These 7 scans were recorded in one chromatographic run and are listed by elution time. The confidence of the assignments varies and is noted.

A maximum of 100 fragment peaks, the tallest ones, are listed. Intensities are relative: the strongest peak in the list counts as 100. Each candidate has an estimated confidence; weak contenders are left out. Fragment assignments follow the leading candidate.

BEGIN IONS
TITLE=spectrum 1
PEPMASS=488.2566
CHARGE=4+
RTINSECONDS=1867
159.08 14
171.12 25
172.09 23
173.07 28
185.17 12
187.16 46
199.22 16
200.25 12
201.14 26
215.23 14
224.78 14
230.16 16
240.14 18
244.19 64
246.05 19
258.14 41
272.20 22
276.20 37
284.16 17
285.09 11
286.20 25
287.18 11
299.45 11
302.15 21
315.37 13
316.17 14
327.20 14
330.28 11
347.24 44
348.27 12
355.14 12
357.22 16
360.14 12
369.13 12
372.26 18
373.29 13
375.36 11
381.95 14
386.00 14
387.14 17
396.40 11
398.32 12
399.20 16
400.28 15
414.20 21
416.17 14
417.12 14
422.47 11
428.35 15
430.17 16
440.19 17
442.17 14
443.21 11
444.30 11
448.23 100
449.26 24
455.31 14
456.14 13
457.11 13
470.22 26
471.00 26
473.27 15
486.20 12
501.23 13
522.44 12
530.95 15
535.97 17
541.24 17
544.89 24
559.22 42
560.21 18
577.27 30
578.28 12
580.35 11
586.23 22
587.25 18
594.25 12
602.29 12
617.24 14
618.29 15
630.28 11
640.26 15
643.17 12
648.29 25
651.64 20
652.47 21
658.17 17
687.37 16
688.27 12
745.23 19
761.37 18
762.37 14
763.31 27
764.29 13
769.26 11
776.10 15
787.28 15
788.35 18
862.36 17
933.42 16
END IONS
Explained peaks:
- y2 +EK, 276.20
- y3 +A, 347.24
- y4 +T, 448.23
- y5 +E, 577.27
- y6 +A, 648.29
- y7 +D, 763.31
- y8 +V, 862.36
- y9 +A, 933.42
- y15^2, 776.10
- b1 +[+57.0215]-T, 159.08
- b2 +L, 272.20
- b5 +KGE, 586.23
- b7 +TT, 788.35
- b10^2 +TKA, 544.89
- y2-H2O, 258.14
- y4-H2O, 430.17
- y6-H2O, 630.28
- b4-NH3, 440.19
- a2, 244.19
- a3, 372.26
- b16^3 or y5-H2O, 559.22
- b6 or b13^2, 687.37
- y4+i, 449.26
- y5+i, 578.28
- y7+i, 764.29
Candidate: [+57.0215]-TLKGETTTKAVDAETAEK
Certainty: medium
Measured neutral mass: 1948.997 Da

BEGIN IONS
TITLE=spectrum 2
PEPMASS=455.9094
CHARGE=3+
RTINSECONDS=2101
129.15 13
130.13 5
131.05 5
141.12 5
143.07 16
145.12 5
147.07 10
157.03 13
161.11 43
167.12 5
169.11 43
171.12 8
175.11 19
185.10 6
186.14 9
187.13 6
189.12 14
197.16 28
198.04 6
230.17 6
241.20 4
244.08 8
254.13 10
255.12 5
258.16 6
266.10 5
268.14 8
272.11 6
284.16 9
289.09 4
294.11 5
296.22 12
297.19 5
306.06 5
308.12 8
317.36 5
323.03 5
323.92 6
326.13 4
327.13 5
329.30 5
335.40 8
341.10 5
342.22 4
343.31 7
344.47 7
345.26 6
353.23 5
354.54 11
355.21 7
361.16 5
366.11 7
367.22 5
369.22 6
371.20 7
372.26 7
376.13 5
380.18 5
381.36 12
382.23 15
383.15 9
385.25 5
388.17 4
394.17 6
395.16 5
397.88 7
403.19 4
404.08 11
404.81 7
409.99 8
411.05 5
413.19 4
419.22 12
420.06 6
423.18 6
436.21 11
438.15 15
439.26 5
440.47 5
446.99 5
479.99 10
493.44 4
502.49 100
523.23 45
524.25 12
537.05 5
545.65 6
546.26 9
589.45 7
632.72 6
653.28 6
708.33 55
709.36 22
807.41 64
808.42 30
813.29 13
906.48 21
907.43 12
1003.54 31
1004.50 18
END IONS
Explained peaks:
- y1 +R, 175.11
- y2 +N, 289.09
- y3 +F, 436.21
- y4 +S, 523.23
- y5 +K[+57.0215], 708.33
- y6 +V, 807.41
- y6^2, 404.08
- y7 +V, 906.48
- y8 +P, 1003.54
- y8^2, 502.49
- y9^2 +S, 546.26
- b2 +TS, 189.12
- y1-H2O, 157.03
- y3-NH3, 419.22
- b2-H2O, 171.12
- a2, 161.11
- y4+i, 524.25
- y5+i, 709.36
- y6+i, 808.42
- y7+i, 907.43
- y8+i, 1004.50
Candidate: TSSSPVVK[+57.0215]SFNR
Certainty: medium
Measured neutral mass: 1364.706 Da

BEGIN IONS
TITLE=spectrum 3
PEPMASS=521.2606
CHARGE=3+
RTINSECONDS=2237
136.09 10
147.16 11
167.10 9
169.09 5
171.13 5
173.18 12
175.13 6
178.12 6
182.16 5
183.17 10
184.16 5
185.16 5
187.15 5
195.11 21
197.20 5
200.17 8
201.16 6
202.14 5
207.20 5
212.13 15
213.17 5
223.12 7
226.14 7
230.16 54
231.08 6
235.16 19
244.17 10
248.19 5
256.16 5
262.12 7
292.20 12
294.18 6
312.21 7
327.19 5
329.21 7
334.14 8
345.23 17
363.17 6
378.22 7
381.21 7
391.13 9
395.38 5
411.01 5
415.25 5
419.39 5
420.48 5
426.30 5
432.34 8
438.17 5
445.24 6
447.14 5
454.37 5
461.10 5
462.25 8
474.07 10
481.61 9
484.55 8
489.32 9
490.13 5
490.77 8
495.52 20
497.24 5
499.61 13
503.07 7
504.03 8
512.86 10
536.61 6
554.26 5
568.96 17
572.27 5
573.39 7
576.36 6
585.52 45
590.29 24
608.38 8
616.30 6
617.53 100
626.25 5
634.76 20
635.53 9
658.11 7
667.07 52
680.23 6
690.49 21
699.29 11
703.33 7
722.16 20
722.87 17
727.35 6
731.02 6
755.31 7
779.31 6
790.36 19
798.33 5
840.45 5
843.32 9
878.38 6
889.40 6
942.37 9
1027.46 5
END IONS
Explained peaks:
- y1 +K, 147.16
- y2 +T, 248.19
- y3 +P, 345.23
- y3^2, 173.18
- y4 +S, 432.34
- y6 +TM[+15.9949], 680.23
- y7 +Y, 843.32
- y8 +V, 942.37
- y9^2 +H[+57.0215], 568.96
- y10^2 +P, 617.53
- y11^2 +V, 667.07
- b2 +TQ, 230.16
- b3 +V, 329.21
- b4 +P, 426.30
- b2-H2O, 212.13
- Imm-Y, 136.09
Candidate: TQVPH[+57.0215]VYTM[+15.9949]SPTK
Certainty: fairly high
Modifications: carbamidomethylation on H5 and oxidation on M9
Calculated monoisotopic mass: 1560.7606 Da
Mass error: -0.4 ppm
Measured neutral mass: 1560.760 Da
Residues whose order the peaks leave open: T1-Q2, T8-M9

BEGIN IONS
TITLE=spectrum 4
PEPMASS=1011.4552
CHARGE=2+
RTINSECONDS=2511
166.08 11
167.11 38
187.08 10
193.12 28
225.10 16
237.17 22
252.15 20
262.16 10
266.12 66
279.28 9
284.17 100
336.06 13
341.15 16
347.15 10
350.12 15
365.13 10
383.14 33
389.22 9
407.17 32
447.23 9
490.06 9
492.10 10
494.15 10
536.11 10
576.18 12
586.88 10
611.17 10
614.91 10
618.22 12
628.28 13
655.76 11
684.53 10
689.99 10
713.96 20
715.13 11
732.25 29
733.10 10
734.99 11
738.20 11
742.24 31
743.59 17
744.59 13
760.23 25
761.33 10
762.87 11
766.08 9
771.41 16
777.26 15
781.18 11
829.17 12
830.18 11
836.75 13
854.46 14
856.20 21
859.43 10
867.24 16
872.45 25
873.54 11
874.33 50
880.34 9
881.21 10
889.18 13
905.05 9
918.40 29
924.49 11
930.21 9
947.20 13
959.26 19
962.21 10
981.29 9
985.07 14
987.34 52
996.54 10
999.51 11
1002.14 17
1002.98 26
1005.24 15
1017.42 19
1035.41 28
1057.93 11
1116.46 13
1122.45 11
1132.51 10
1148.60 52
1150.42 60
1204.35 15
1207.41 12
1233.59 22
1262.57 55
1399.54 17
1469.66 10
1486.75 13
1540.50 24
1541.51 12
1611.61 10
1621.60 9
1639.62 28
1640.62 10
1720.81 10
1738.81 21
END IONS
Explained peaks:
- y2 +HK, 284.17
- y3 +V, 383.14
- y5 +EV, 611.17
- y6 +C[+57.0215], 771.41
- y7 +T, 872.45
- y8 +Y, 1035.41
- y9 +L, 1148.60
- y10 +N, 1262.57
- y11 +H, 1399.54
- y12 +S, 1486.75
- y14^2 +YE[+57.0215], 918.40
- b2 +AD, 187.08
- b3 +Y, 350.12
- b4 +E[+57.0215], 536.11
- b6 +SH, 760.23
- b7 +N, 874.33
- b8 +L, 987.34
- b9 +Y, 1150.42
- b12 +TC[+57.0215]E, 1540.50
- b13 +V, 1639.62
- b14 +V, 1738.81
- y2-H2O, 266.12
- y3-H2O, 365.13
- y8-H2O, 1017.42
- y12-NH3, 1469.66
- b6-H2O, 742.24
- b7-H2O, 856.20
- b9-H2O, 1132.51
- b13-H2O, 1621.60
- a6, 732.25
- a9, 1122.45
- a13, 1611.61
- b6+i, 761.33
- y7+i, 873.54
- b12+i, 1541.51
- b13+i, 1640.62
Candidate: ADYE[+57.0215]SHNLYTC[+57.0215]EVVHK
Certainty: medium
Measured neutral mass: 2020.896 Da

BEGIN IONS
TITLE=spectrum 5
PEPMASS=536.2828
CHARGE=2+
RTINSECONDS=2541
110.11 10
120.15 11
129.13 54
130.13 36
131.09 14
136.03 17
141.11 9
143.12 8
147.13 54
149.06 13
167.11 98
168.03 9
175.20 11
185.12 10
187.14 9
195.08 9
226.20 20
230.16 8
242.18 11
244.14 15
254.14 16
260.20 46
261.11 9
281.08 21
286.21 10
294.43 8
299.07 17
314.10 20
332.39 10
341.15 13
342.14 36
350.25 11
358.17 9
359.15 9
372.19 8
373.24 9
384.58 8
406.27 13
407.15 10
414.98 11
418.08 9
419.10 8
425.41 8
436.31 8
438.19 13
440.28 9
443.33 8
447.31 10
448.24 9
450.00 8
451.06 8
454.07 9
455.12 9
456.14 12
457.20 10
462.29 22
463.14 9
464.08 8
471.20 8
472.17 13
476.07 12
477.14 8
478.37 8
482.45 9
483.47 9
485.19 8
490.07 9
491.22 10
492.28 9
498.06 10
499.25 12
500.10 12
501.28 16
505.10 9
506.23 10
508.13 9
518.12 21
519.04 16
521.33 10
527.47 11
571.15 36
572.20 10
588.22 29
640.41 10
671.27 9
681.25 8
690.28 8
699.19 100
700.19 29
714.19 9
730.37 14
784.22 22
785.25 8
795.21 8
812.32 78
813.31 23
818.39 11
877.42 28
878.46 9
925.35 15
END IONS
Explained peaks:
- y1 +K, 147.13
- y2 +L, 260.20
- y3 +I, 373.24
- y4 +Q, 501.28
- y6 +ND, 730.37
- y7 +F, 877.42
- b2 +H[+57.0215]F, 342.14
- b3 +N, 456.14
- b4 +D, 571.15
- b5 +Q, 699.19
- b6 +I, 812.32
- b7 +L, 925.35
- y1-H2O, 129.13
- y2-H2O, 242.18
- b3-H2O, 438.19
- b5-H2O, 681.25
- a1, 167.11
- a2, 314.10
- precursor-H2O^2, 527.47
- Imm-F, 120.15
- b4+i, 572.20
- b5+i, 700.19
- b6+i, 813.31
- y7+i, 878.46
Candidate: H[+57.0215]FNDQILK
Certainty: medium
Other candidates: [+57.0215]-HFNDQILK, very low
Source protein: guanylate cyclase (PBANKA_0910300, A0A509ALT1)
Residues: 2169-2176
Taxon: Plasmodium berghei
Measured neutral mass: 1070.551 Da

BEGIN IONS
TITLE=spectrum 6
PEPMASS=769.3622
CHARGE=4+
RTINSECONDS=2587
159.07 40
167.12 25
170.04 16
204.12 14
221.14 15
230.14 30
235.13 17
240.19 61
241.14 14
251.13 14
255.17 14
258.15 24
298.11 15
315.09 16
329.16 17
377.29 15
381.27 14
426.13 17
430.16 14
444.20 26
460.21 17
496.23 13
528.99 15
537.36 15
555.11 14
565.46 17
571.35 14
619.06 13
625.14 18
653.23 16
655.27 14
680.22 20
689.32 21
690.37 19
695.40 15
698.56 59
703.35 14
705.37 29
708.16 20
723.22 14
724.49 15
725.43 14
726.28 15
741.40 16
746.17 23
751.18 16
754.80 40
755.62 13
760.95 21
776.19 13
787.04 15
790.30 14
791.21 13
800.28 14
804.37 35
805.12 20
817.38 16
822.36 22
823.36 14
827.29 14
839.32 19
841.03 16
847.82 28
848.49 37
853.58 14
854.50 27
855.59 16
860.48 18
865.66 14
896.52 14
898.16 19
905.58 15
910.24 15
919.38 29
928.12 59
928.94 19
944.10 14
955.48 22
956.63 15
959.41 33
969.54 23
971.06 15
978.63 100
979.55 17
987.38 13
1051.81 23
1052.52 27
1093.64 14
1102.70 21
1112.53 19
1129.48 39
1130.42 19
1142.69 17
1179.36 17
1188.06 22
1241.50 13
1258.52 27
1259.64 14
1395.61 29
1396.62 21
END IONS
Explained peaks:
- y3 +TEK, 377.29
- y4 +H[+57.0215], 571.35
- y5 +H, 708.16
- y6 +N, 822.36
- y7 +H, 959.41
- y9 +GL, 1129.48
- y10 +E, 1258.52
- y11 +H, 1395.61
- y11^2, 698.56
- y12^2 +L, 754.80
- y13^2 +V, 804.37
- y14^2 +S, 847.82
- y15^2 +C[+57.0215], 928.12
- y16^2 +T, 978.63
- y18^2 +TF, 1102.70
- y20^2 +GN, 1188.06
- b2 +EK, 258.15
- b3 +W, 444.20
- y9-NH3, 1112.53
- y10-NH3, 1241.50
- b2-H2O, 240.19
- a2, 230.14
- Imm-W, 159.07
- y6+i, 823.36
- y9+i, 1130.42
- y10+i, 1259.64
- y11+i, 1396.62
Candidate: EKWQQGNTFTC[+57.0215]SVLHEGLHNHH[+57.0215]TEK
Certainty: very low
Other candidates: EKWQQGNTFTC[+57.0215]SVLHEGLHNHHTEK[+57.0215], very low; EKWQQGNTFTC[+57.0215]SVLHEGLHNHHTE[+57.0215]K, very low; EKWQQGNTFTC[+57.0215]SVLHEGLHNH[+57.0215]HTEK, very low
Measured neutral mass: 3073.420 Da

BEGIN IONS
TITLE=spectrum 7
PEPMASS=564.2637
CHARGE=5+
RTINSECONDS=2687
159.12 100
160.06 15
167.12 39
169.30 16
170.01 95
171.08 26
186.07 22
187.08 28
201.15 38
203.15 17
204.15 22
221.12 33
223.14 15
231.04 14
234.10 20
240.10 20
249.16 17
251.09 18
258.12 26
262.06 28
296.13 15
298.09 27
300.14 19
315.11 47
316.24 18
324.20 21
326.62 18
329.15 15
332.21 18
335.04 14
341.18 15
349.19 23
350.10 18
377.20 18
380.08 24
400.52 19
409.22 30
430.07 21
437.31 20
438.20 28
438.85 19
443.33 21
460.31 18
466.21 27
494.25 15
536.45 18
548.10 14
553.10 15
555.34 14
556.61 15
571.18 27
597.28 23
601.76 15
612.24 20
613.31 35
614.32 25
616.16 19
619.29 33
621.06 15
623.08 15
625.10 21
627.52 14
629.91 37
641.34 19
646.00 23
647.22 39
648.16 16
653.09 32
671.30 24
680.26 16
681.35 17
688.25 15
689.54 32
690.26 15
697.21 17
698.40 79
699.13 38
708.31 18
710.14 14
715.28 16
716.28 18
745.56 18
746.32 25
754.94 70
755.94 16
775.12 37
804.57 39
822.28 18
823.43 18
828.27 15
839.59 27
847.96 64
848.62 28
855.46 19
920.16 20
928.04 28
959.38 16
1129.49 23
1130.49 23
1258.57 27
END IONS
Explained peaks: none made
Candidate: unknown
Measured neutral mass: 2816.282 Da

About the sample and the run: The sample derives from Plasmodium berghei ANKA. The study examines how the guanylyl cyclase GCα is regulated in Plasmodium berghei, identifying membrane cofactors UGO and SLF needed for schizont egress and gametocyte stimulation. Co-immunoprecipitations from purified gametocytes were analysed by mass spectrometry to find GCα interaction partners. Experimental condition: strain: ANKA; material: purified gametocytes; extract: co-immunoprecipitation, on-bead trypsin digest. Digested with trypsin. Acquired on Orbitrap Fusion Lumos. Fragment masses are of low resolution, good to about 0.5 m/z.